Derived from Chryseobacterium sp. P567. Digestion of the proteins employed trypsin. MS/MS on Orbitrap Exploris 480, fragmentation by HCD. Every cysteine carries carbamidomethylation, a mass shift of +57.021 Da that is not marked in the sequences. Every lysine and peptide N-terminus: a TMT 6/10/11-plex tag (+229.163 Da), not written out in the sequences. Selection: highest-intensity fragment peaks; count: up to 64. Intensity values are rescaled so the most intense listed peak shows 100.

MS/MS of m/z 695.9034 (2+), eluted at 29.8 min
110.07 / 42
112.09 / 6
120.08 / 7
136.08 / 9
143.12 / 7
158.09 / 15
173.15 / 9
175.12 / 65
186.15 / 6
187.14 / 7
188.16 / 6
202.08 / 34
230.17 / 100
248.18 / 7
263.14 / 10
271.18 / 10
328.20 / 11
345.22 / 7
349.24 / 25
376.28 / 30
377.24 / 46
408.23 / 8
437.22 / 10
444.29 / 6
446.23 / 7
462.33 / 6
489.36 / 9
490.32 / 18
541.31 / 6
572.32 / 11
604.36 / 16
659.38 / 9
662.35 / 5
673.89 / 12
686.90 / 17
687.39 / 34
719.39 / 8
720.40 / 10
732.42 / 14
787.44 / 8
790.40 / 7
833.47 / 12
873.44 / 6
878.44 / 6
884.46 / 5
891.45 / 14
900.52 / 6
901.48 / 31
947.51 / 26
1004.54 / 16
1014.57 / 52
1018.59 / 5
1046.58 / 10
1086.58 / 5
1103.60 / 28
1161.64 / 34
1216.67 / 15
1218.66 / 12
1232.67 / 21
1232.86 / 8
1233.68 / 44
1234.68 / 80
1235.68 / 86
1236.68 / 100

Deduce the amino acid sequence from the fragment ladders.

Precursor: m/z 695.9034; charge: 2+; neutral mass: 1389.792 Da.

For the y series, read from the C-terminus and start from water plus a proton (19.018):
y1 175.12: +156.10 = R
y? 900.52: +725.40 = a gap, left open
y? 1014.57: +114.05 = N
Whole peptide (MH+) minus the last y ion: 376.23 = F with the terminal +229.16

Reading from the N-terminal end, the b series starts at a proton (1.007):
b1 377.24: +376.23 = F with the terminal +229.16
b? 662.35: +285.11 = a gap, left open
b? 790.40: +128.05 = Q
b? 891.45: +101.05 = T
b? 1004.54: +113.09 = L/I
b? 1103.60: +99.06 = V
Step from the last b ion to MH+ less water: 269.19 = a gap that fits L/I + R (order open)

Joining the ladders at b 662.35 and y 900.52: 171.06 = a gap that fits G + N (order open)
Joining the ladders at b 1103.60 and y 175.12: 113.09 = L/I

Putting the steps together: FN[171.06 Da]QTLVLR. This is not a full sequence. L is written for L/I.

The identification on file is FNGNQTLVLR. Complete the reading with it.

171.06 = GN (calculated 171.064)
Its calculated mass is 1389.793 Da, and the precursor gives 1389.792.

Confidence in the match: 99%
Fragment annotation:
y1: 175.12
y8: 900.52
y9: 1014.57
b1: 377.24
b4: 662.35
b5: 790.40
b6: 891.45
b7: 1004.54
b8: 1103.60
y1-NH3: 158.09
y2-NH3: 271.18
b6-H2O: 873.44
b8-NH3: 1086.58
a1: 349.24
parent-H2O^2: 686.90
parent-NH3^2: 687.39
imm(R-NH3): 112.09
imm(F): 120.08
tag ion: 230.17